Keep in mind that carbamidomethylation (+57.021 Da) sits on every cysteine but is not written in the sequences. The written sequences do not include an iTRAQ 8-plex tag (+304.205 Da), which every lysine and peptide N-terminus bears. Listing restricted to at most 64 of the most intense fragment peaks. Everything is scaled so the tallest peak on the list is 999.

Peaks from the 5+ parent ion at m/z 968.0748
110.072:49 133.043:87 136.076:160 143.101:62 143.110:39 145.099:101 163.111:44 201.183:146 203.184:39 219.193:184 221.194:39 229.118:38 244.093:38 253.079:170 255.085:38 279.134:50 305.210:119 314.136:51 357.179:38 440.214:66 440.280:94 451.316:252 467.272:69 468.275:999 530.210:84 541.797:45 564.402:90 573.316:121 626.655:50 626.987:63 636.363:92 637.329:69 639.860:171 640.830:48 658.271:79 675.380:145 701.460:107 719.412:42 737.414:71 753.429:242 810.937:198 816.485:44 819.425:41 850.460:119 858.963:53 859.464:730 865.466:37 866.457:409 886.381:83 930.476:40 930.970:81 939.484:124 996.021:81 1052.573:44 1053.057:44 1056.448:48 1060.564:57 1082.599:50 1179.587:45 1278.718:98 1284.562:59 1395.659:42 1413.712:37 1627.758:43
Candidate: YPATEPTDTDQLDIFNSDDYQLLCPNGVAPVHEDHLK (probable, 90%)
Molecular formula: C199[13C]14H323N53[15N]2O71S
Matched intensity: 57%
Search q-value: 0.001
Residues whose order the peaks leave open: P2-A3, P6-D8, T9-D10, Q11-C24, P25-N26, G27-V28, P30-V31, H32-E33
Ions assigned: 110.072 = immonium H; 133.043 = immonium C(cam); 136.076 = immonium Y; 229.118 = internal LD; 244.093 = internal DQ; 305.210 = cleaved tag; 314.136 = internal PTD; 357.179 = internal DQL; 440.280 = a1+; 451.316 = y1+; 468.275 = b1+; 530.210 = internal PTDTD; 541.797 = y6++; 564.402 = y2+; 636.363 = b3+; 639.860 = y8++; 658.271 = internal PTDTDQ; 675.380 = y9++; 701.460 = y3+; 719.412 = b4-H2O+; 737.414 = b4+; 753.429 = y11++; 816.485 = y4+; 850.460 = y13-NH3++; 858.963 = y13++; 866.457 = b5+; 930.476 = y14-NH3++; 930.970 = y14-NH3++ isotope; 1082.599 = y6+; 1179.587 = b8+; 1278.718 = y8+; 1395.659 = b10+

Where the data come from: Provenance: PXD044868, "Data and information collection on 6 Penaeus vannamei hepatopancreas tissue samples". Derived from Penaeus vannamei. Sample conditions: material: hepatopancreas; treatment: white spot syndrome virus infection; time: 12 h post infection. Digestion was done with trypsin. Spectra were acquired on Q Exactive HF.